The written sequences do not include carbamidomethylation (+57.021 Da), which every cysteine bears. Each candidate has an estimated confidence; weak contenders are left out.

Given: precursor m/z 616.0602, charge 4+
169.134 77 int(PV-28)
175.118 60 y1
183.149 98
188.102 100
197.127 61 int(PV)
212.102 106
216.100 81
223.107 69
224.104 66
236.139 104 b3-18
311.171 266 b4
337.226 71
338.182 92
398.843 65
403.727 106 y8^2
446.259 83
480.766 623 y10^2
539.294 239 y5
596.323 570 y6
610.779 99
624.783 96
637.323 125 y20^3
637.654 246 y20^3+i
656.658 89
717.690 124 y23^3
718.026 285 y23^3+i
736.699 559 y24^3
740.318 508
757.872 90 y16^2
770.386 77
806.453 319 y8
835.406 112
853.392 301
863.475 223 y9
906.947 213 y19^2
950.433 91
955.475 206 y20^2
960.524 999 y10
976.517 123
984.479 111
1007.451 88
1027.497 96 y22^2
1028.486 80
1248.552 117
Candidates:
#1 GPVGPSGPP(+15.99)GKDGTSGHPGPIGPP(+15.99)GPR - 0.35
#2 other - 0.65

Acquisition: Sample from Homo sapiens. Experimental condition: material: aortic valve leaflet; extract: 4 M guanidine hydrochloride extract (core matrisome), deglycosylated. The digesting enzyme was trypsin. Tandem mass spectra were obtained on Q Exactive HF by means of HCD fragmentation.